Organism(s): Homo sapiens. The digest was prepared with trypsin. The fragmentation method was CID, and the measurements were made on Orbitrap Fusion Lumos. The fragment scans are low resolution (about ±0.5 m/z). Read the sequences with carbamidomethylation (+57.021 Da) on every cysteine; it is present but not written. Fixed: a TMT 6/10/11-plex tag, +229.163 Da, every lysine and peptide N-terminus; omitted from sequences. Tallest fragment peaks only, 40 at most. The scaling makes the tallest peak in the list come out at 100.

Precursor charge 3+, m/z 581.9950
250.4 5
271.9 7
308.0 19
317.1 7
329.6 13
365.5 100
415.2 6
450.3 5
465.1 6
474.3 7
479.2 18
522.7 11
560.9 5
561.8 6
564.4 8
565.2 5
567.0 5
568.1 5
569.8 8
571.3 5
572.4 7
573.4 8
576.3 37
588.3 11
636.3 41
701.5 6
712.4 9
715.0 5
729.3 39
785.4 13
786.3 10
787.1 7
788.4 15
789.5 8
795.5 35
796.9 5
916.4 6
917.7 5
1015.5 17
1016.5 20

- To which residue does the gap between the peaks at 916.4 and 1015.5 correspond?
  A difference of 99.1 is observed; it matches valine (V), residue mass 99.1.

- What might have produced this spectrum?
  1. LRDDVQSINWLR (confidence 0.99)

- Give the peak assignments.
  365.5 [b4^2+]; 636.3 [b9^2+]; 729.3 [b4]; 576.3 [prec-H2O^3+]; 308.0 [b3^2+]; 479.2 [b6^2+]; 1015.5 [y8]; 788.4 [y6]; 785.4 [b11^2+]; 588.3 [y4]; 522.7 [b7^2+]; 712.4 [b4-NH3]; 569.8 [b8-H2O^2+]; 789.5 [y6 isotope]; 474.3 [y3]; 916.4 [y7]; 250.4 [b2^2+]; 571.3 [y4-NH3]

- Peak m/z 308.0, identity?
  The peak at m/z 308.0 is assigned to b3^2+, which represents the first 3 residues (LRD), charge 2+.

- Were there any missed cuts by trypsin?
  1 altogether: after R2.